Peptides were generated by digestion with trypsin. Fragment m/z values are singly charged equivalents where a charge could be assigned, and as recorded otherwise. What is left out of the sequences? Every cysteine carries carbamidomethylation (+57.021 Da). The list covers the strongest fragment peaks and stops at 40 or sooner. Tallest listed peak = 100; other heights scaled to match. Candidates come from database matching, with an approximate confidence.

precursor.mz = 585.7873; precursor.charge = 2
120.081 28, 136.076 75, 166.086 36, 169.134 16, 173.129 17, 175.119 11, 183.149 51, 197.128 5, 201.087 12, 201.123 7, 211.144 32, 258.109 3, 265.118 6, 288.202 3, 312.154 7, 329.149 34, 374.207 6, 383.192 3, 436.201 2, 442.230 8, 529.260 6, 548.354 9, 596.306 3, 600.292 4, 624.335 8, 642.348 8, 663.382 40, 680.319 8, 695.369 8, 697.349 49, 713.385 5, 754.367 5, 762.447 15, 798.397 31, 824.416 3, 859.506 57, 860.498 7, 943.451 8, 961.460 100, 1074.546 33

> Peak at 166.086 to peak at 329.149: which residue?
With a residue mass of 163.063, tyrosine (Y) matches the gap of 163.063.

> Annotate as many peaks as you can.
- 166.086: y(1)
- 329.149: y(2)
- 201.123: b(2)
- 529.260: b(5)
- 642.348: b(6)
- 713.385: b(7)
- 383.192: b(4)-H2O
- 624.335: b(6)-H2O
- 695.369: b(7)-H2O
- 824.416: b(8)-H2O
- 173.129: a(2)
- 442.230: internal AEQL
- 120.081: imm(F)
- 136.076: imm(Y)

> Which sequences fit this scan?
TVAEQLAEYF - 0.99

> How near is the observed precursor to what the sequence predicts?
The calculated m/z is 585.7875, so the error is -0.3 ppm.

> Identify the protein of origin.
Cold shock domain-containing protein E1 (LOC113501721, A0A7E5WEA3, Trichoplusia ni), residues 875 to 884.

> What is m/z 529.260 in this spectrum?
m/z 529.260 is identified as b(5), representing the first 5 residues (TVAEQ), charge 1+.

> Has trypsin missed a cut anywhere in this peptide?
No, none.